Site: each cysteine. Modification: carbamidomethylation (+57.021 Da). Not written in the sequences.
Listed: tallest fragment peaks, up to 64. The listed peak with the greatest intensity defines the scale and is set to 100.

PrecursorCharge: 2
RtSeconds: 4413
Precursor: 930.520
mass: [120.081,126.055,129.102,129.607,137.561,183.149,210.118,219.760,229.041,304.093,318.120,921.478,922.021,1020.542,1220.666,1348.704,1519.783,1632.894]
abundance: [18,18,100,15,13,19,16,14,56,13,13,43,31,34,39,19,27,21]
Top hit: KVIGNQSLVNELAFTAR [probable, 90%]
Matched intensity: 46% | Bonds covered: 6 of 16 | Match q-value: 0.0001 | Observed mass: 1859.025 Da
Ions assigned:
y8 921.478
y11 1220.666
y9 1020.542
parent-NH3^2 922.021
y14 1519.783
y15 1632.894
y12 1348.704
imm(F) 120.081

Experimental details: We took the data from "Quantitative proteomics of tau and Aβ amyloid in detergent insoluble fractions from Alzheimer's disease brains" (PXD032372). Organism of origin: Homo sapiens. Conditions of this sample: material: frontal cortex; clinical group: Alzheimer's disease. Protein digestion was performed with Lys-N. Fragmentation by HCD; spectra measured on Orbitrap Eclipse.